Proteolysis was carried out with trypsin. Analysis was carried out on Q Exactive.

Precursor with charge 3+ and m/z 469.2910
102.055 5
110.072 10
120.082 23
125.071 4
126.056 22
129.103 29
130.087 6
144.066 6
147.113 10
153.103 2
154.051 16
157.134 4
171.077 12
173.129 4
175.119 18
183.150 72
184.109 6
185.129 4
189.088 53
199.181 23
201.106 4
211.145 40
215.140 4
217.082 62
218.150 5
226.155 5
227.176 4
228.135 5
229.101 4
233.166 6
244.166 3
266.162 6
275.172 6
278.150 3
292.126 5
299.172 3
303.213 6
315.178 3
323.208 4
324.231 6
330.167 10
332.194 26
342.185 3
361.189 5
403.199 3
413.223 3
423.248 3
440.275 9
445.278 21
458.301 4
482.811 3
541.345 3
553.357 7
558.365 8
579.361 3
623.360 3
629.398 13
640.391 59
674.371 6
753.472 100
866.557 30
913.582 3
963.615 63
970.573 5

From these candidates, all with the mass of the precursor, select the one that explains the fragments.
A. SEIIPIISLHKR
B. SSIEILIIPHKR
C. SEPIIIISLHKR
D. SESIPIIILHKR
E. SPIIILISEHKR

A, that is, SEIIPIISLHKR.

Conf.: 0.99
Fragment assignments: {"102.055": "imm. E", "110.072": "imm. H", "175.119": "y1", "183.150": "IP-CO internal", "189.088": "a2", "199.181": "II-CO internal", "211.145": "IP internal", "217.082": "b2", "227.176": "II internal", "266.162": "HK internal", "303.213": "y2", "324.231": "IIP internal", "330.167": "b3", "423.248": "y3-NH3", "440.275": "y3", "553.357": "y4", "623.360": "y5-NH3", "640.391": "y5", "753.472": "y6", "866.557": "y7", "963.615": "y8"}
Further peaks fit a co-eluting peptide: NPPKPMIAIIGGAK (3+, m/z 469.61): y1 147.113, y2 218.150, y3 275.172, y4 332.194, y5 445.278, y6 558.365, y7 629.398, y10 970.573